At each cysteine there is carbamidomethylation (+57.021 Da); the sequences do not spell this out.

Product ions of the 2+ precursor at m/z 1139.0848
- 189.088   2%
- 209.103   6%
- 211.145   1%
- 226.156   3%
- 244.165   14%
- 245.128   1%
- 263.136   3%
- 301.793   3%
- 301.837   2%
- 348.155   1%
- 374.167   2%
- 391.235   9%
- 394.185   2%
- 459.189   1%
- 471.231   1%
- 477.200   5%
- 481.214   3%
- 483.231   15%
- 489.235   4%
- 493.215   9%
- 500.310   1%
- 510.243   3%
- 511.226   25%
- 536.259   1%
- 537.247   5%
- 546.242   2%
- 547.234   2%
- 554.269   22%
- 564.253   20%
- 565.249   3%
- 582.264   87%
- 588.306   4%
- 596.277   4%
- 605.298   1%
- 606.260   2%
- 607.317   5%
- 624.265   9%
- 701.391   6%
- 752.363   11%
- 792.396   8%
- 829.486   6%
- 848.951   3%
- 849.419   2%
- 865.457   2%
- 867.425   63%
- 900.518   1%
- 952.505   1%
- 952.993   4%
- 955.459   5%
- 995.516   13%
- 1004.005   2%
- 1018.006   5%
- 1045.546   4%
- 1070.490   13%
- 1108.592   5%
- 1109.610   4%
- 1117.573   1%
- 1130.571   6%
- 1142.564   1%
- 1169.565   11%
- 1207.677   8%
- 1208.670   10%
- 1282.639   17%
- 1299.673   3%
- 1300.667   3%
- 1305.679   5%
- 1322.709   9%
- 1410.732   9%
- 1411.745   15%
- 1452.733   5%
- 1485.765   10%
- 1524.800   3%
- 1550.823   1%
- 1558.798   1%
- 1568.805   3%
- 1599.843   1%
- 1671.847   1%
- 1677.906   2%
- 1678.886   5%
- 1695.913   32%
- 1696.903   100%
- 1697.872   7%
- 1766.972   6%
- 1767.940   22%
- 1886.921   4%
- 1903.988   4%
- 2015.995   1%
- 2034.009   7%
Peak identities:
244.165,y2
391.235,y3
607.317,y5
867.425,y7
995.516,y8
1108.592,y9
1207.677,y10
1322.709,y11
1485.765,y12
1695.913,y14
1903.988,y16
952.505,y16++
189.088,b2
374.167,b4
511.226,b5
582.264,b6
792.396,b8
955.459,b9
1070.490,b10
1169.565,b11
1282.639,b12
1410.732,b13
1886.921,b17
2034.009,b18
226.156,y2-H2O
752.363,y6-H2O
849.419,y7-H2O
1305.679,y11-NH3
1677.906,y14-H2O
1678.886,y14-NH3
493.215,b5-H2O
564.253,b6-H2O
2015.995,b18-H2O
483.231,a5
554.269,a6
1130.571,p-NH3++
209.103,internal-HA
211.145,internal-PL
245.128,internal-FP
348.155,internal-PYS
394.185,internal-GQHA
477.200,internal-PYSE
489.235,internal-PLYD
588.306,internal-PLYDV
624.265,internal-PYSEF
701.391,internal-PLYDVL
1208.670,y10 13C
Match: TSGQHAPLYDVLKPYSEFPK
Confidence: 99%
Other contenders: none found
Mass error: +3.2 ppm
Bonds covered: 13 of 19
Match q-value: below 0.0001
Protein match: TauD/TfdA-like domain-containing protein (SMACR_02737, A0A8S9A6P8)
Organism: Sordaria macrospora
Observed mass: 2276.155 Da
Order not shown by the fragments: T1-S2, G3-Q4, P7-L8, P14-Y15, S16-E17, P19-K20

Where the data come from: organism=Sordaria macrospora. Conditions of this sample: strain: R19027 (wild type); genotype: wild type; genome: PRJNA391581; material: mycelium; time: 7 days; medium: BMM liquid medium; method: trypsin digestion, pH 8. Proteins were proteolysed with trypsin.